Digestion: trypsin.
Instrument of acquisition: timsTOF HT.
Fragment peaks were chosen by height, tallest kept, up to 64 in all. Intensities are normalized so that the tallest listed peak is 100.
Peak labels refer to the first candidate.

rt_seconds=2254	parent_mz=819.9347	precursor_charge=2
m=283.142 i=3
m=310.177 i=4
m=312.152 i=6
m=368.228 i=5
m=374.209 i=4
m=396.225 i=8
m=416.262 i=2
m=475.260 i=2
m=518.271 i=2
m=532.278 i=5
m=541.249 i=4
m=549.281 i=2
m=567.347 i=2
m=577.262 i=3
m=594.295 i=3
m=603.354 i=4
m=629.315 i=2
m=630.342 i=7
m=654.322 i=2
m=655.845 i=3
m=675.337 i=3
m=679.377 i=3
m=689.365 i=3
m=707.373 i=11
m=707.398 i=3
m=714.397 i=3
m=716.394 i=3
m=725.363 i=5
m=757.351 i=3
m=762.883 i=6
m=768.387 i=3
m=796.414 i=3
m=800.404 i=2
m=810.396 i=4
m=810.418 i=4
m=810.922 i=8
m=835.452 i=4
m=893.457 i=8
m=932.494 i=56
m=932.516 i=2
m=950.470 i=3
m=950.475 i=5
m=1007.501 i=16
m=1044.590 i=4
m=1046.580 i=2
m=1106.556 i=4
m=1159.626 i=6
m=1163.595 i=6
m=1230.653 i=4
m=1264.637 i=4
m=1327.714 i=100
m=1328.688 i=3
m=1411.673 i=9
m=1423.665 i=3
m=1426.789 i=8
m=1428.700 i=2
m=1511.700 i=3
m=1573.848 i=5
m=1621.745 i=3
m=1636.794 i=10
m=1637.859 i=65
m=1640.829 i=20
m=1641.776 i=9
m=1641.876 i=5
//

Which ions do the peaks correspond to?
y4+: 416.262
y7+ +YQQ: 835.452
y8+ +P: 932.494
y10+ +NI: 1159.626
y11+ +A: 1230.653
y12+ +P: 1327.714
y13+ +V: 1426.789
b3+ +DPV: 312.152
b6+ +PAN: 594.295
b7+ +I: 707.373
y12-NH3++: 655.845
b6-NH3+: 577.262
b7-H2O+: 689.365
b9-NH3+: 950.470
a7+: 679.377
prec-H2O++: 810.922
PAN internal: 283.142
PANI internal: 396.225

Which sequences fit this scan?
DPVPANIPYQQVAAR 98%
Probably mixed in: ILM[Oxidation]TGVGGPAAIC[Carbamidomethyl]AYK [z=2] - y2+ 310.177, b3+ 374.209, b4+ 475.260, b5+ 532.278, y4+ 541.249, y6+ 725.363, y8+ 893.457, y9+ 950.475, y10+ 1007.501, y12+ 1163.595, y13+ 1264.637, y14+ 1411.673